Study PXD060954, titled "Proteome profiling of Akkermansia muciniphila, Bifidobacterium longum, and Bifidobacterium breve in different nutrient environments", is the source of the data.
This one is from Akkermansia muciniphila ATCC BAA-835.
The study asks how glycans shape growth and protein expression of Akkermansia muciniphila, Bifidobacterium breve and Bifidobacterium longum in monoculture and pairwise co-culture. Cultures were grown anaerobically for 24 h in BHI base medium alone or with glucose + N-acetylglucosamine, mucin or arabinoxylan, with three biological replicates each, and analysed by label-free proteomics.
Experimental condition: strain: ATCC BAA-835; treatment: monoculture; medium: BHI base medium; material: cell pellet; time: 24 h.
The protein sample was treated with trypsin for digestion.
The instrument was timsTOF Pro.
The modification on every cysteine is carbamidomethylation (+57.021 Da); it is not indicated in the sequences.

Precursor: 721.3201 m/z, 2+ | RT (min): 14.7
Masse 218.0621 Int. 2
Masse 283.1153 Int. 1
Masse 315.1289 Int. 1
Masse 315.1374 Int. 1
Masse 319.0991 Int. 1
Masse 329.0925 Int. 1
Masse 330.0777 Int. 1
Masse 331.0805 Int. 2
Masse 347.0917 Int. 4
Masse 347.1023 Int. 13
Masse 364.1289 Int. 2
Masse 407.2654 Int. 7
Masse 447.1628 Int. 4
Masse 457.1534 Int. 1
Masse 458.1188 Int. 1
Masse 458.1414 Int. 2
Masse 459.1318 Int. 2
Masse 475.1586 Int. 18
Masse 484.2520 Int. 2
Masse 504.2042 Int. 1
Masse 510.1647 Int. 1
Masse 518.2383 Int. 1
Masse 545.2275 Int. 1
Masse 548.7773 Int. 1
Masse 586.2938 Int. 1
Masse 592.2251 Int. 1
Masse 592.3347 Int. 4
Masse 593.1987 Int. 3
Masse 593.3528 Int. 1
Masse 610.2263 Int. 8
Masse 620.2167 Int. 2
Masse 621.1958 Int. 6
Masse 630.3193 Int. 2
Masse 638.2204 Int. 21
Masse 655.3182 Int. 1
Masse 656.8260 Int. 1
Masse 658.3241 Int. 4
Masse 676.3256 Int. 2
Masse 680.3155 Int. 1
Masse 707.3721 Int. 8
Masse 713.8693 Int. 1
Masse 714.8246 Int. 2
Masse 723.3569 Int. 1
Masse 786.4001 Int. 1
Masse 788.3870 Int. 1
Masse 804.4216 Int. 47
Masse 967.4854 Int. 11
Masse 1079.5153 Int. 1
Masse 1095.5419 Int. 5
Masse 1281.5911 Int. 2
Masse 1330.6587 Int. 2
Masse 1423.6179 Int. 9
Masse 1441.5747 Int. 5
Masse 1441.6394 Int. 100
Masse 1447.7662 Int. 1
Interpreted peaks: 407.2654 y3 +FLK, 592.3347 y5 +GQ, 707.3721 y6 +D, 804.4216 y7 +P, 967.4854 y8 +Y, 484.2520 y8++, 1095.5419 y9 +Q, 1281.5911 y11 +GE, 218.0621 b2 +CG, 347.1023 b3 +E, 475.1586 b4 +Q, 638.2204 b5 +Y, 786.4001 y7-H2O, 329.0925 b3-H2O, 457.1534 b4-H2O, 458.1414 b4-NH3, 620.2167 b5-H2O, 621.1958 b5-NH3, 447.1628 a4, 610.2263 a5, 1441.6394 precursor, 315.1289 int GEQ, 504.2042 int QYPD
Proposed peptides: {"CGEQYPDGQFLK": "very high"}
Chemical formula: C63H92N16O21S; Calculated monoisotopic mass: 1440.6344 Da; Intensity explained: 81%; Backbone bonds with an ion: 8 of 11; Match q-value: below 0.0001; Protein's organism: Akkermansia muciniphila; Order not fixed by the main ion series: G8-Q9, F10-K12